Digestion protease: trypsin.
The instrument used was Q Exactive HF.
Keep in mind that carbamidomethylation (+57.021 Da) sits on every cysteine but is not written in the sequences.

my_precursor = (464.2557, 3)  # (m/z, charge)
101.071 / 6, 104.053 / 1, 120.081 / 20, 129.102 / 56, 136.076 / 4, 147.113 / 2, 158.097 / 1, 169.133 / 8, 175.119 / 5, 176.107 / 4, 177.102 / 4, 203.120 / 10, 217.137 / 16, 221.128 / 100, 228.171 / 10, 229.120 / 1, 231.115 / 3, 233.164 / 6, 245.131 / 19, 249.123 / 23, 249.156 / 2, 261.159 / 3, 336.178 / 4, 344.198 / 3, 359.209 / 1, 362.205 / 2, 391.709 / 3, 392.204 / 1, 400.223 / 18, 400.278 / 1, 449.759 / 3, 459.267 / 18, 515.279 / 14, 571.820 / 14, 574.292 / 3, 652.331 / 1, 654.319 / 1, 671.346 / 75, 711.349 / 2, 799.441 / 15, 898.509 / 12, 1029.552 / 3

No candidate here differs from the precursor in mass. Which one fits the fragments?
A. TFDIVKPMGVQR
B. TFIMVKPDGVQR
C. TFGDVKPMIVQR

B

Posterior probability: 99%
Peak annotations: 101.071 -> immonium Q; 104.053 -> immonium M; 120.081 -> immonium F; 175.119 -> y1+; 217.137 -> int(IM-CO); 221.128 -> a2+; 228.171 -> int(VK); 231.115 -> b2-H2O+; 233.164 -> int(FI-CO); 245.131 -> int(IM); 249.123 -> b2+; 261.159 -> int(FI); 336.178 -> y6++; 344.198 -> b3-H2O+; 359.209 -> int(MVK); 362.205 -> b3+; 391.709 -> y7-NH3++; 400.223 -> y7++; 449.759 -> y8++; 459.267 -> y4+; 515.279 -> y9++; 571.820 -> y10++; 574.292 -> y5+; 654.319 -> y6-NH3+; 671.346 -> y6+; 799.441 -> y7+; 898.509 -> y8+; 1029.552 -> y9+